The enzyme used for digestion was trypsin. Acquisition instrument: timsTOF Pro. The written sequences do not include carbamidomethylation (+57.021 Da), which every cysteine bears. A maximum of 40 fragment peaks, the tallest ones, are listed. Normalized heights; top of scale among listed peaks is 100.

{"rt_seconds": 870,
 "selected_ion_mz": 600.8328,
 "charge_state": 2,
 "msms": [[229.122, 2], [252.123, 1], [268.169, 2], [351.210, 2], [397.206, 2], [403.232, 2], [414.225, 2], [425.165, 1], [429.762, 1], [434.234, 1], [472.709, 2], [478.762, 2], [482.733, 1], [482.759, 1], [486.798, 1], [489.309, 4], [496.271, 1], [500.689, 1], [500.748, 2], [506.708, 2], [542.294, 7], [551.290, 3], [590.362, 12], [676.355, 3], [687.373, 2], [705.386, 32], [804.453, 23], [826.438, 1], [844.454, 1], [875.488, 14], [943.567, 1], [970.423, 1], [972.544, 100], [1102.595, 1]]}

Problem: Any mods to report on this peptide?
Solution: No, none.

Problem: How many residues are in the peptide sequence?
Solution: 11 residues long.

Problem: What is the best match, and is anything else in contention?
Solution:
1) VEPAVDTSRVK: 99%

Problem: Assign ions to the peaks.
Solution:
489.31 → y4
590.36 → y5
705.39 → y6
804.45 → y7
875.49 → y8
972.54 → y9
551.29 → y10^2
229.12 → b2
397.21 → b4
496.27 → b5
687.37 → y6-H2O
542.29 → y10-H2O^2

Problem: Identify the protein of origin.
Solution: Filamin B (FLNB, E1BKX7), residues 1222 to 1232.

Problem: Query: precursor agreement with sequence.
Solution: Calc. m/z 600.8328, error 0.0 ppm.

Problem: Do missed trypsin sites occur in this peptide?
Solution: missed=1; after R9.

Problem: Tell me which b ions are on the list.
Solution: b2, b4 and b5.